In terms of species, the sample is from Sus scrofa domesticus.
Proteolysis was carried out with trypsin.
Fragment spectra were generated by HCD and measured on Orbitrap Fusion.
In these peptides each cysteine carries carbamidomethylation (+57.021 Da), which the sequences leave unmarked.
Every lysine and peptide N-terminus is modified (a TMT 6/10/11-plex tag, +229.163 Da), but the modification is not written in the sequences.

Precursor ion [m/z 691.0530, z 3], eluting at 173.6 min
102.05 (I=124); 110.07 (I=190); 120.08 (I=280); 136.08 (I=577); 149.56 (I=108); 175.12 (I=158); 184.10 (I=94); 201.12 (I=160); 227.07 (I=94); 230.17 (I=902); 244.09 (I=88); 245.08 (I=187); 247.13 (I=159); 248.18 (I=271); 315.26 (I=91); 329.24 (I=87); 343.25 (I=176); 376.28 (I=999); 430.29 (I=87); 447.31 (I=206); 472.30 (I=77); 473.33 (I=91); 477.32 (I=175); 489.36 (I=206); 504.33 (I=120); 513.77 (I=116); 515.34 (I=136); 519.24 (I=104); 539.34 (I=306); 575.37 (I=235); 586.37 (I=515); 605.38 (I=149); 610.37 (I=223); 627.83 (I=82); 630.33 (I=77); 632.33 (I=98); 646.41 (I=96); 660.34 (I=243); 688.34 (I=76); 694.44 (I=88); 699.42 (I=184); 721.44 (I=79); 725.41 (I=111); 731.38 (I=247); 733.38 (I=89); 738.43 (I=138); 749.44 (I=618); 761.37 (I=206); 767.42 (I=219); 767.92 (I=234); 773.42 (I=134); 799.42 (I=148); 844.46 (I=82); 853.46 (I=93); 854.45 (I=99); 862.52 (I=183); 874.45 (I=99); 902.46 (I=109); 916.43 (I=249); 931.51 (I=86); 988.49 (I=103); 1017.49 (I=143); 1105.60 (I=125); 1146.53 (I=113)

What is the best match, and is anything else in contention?
  ITAAYLQDIENAYK | 99%

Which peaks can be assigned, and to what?
102.05 = Imm-E | 136.08 = Imm-Y | 230.17 = cleaved tag | 315.26 = a1 | 343.25 = b1 | 376.28 = y1 | 515.34 = b3 | 539.34 = y2 | 586.37 = b4 | 610.37 = y3 | 721.44 = a5 | 749.44 = b5 | 853.46 = y5 | 862.52 = b6 | 1105.60 = b8